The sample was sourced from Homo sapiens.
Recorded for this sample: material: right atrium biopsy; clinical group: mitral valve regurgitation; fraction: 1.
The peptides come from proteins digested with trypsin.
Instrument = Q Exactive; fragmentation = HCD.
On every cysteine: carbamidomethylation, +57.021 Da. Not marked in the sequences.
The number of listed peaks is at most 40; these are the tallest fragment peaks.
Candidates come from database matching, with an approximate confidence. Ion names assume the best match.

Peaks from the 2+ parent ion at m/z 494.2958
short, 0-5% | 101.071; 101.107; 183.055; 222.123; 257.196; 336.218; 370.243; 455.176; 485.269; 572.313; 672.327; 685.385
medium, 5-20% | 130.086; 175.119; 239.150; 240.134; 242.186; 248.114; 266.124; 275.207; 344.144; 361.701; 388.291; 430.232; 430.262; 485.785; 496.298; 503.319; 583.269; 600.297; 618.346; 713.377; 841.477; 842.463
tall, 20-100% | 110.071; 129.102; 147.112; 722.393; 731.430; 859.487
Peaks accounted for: y1 147.112; y2 275.207; y3 388.291; y4 503.319; y5 618.346; y6 731.430; y7 859.487; b3 370.243; b4 485.269; b5 600.297; b6 713.377; b7 841.477; y1-H2O 129.102; y1-NH3 130.086; y2-H2O 257.196; y7-NH3 842.463; b2-H2O 239.150; b2-NH3 240.134; b5-NH3 583.269; a1 101.107; a6 685.385; parent-NH3++ 485.785; internal IDD 344.144; imm(Q) 101.071
Peptide call: KQIDDLKK, probability 0.99
Modifications: none
Monoisotopic mass: 986.5760 Da
Mass error: +1.0 ppm
Share of listed intensity explained: 62%
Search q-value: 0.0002
Observed mass: 986.577 Da
Order not shown by the fragments: none